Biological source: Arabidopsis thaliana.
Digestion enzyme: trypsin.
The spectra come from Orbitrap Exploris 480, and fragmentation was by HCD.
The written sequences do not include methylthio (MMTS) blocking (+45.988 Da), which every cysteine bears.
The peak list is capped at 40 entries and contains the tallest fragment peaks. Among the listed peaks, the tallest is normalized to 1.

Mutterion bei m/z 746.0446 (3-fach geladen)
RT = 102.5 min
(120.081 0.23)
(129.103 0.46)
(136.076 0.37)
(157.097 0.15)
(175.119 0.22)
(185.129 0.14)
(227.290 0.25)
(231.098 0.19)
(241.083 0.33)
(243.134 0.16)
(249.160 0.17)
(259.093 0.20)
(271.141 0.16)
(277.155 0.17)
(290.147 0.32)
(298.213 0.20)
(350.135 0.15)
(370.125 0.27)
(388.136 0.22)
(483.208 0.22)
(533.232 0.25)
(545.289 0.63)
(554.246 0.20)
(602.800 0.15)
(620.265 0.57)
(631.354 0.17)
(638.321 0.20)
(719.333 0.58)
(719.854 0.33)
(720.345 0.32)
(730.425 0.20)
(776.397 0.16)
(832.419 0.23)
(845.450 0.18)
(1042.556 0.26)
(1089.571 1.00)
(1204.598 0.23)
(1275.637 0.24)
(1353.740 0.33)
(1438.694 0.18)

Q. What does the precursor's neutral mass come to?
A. The calculation (m/z − 1.00728) × 3 returns 2235.112 Da.

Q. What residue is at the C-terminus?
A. Lysine, written K.

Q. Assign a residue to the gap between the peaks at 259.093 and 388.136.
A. Between the peaks lies a gap of 129.043, matching glutamate (E), for which the residue mass is 129.043.

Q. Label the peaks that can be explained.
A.
y5	631.354
y6	730.425
y7	845.450
y9	1089.571
y9++	545.289
y10	1204.598
y10++	602.800
y11	1275.637
y11++	638.321
y12	1438.694
y12++	719.854
y13++	776.397
b2	259.093
b3	388.136
y1-H2O	129.103
b2-H2O	241.083
b3-H2O	370.125
b4-H2O	483.208
b5-H2O	554.246
a2	231.098
internal LA	185.129
internal EL	243.134
internal LY-CO	249.160
internal LY	277.155
internal LAL	298.213
internal YAD	350.135
F immonium	120.081
Y immonium	136.076

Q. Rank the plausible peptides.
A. EEELALLYADPFDVEAQRK
Match confidence: very strong
Alternatives: none

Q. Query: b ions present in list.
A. b2 and b3.